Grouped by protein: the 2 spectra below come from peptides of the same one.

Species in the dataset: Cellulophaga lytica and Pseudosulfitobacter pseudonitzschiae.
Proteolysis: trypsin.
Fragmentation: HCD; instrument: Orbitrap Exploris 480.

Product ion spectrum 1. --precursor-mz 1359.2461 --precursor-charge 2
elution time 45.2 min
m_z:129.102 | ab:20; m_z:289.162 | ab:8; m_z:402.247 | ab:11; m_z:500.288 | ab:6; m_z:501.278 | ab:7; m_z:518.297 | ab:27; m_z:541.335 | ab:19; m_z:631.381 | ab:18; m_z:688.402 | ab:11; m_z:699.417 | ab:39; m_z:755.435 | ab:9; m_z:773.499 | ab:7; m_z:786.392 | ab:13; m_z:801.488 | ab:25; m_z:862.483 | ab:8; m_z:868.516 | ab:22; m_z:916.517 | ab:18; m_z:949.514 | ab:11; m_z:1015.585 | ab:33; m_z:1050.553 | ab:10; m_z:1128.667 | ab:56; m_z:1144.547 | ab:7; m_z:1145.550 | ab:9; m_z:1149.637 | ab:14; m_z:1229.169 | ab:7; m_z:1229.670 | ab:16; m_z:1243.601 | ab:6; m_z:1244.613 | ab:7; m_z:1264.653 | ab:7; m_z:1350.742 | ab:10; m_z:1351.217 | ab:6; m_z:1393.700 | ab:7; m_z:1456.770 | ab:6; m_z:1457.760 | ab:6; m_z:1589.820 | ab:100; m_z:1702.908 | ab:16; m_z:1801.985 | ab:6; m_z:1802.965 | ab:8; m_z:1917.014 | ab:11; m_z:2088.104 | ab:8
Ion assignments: 1589.820 is y15; 1128.667 is b10; 699.417 is y7; 1015.585 is b9; 518.297 is b4; 801.488 is b7; 631.381 is b5; 916.517 is b8; 1702.908 is y16; 1229.670 is y23^2+ isotope; 1149.637 is y11; 1917.014 is y18; 402.247 is y4; 949.514 is y9; 688.402 is b6; 1350.742 is p-NH3^2+; 1050.553 is y10; 289.162 is y3; 862.483 is y8; 501.278 is b4-NH3; 1229.169 is y23^2+; 1264.653 is y12; 773.499 is a7; 1393.700 is y13; 1801.985 is y17; 500.288 is b4-H2O
Putative peptide: FIKELGIDVIPVEDVTSYPSILGGR
Est. probability: 99%

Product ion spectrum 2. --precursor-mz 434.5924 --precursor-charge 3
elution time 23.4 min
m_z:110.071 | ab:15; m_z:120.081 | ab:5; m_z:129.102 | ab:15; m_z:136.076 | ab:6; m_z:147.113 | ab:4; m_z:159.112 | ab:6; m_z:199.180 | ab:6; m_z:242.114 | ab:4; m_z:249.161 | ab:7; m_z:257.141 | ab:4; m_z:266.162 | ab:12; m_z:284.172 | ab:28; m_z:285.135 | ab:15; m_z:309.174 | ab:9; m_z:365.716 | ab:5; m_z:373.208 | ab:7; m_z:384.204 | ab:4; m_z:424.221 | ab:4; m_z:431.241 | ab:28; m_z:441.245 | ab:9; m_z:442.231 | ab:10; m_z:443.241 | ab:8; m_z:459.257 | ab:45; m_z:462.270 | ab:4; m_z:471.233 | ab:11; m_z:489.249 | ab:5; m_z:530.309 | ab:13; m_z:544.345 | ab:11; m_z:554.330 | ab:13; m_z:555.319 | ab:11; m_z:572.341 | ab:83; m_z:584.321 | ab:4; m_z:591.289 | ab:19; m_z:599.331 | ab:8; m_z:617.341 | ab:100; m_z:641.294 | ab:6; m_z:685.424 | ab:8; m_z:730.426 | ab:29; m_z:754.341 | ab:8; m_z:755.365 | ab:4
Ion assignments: 617.341 is y5; 572.341 is b6; 459.257 is b5; 730.426 is y6; 431.241 is y3; 284.172 is y2; 110.071 is Imm-H; 285.135 is int(FH); 129.102 is y1-H2O; 530.309 is y4; 554.330 is b6-H2O; 266.162 is y2-H2O; 544.345 is a6; 471.233 is int(SVFH); 555.319 is b6-NH3; 442.231 is b5-NH3; 309.174 is y5^2+; 441.245 is b5-H2O; 685.424 is b7; 599.331 is y5-H2O; 373.208 is int(TSAL); 365.716 is y6^2+; 120.081 is Imm-F; 257.141 is int(FH-CO); 147.113 is y1; 384.204 is int(VFH)
Putative peptide: KATSALISVFHK
Est. probability: 99%

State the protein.
Bifunctional purine biosynthesis protein PurH (purH, F0RCD0, Cellulophaga lytica).

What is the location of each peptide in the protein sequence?
KATSALISVFHK (6-17), FIKELGIDVIPVEDVTSYPSILGGR (43-67).

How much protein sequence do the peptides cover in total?
They cover 7% of the protein, 37 of its 510 residues.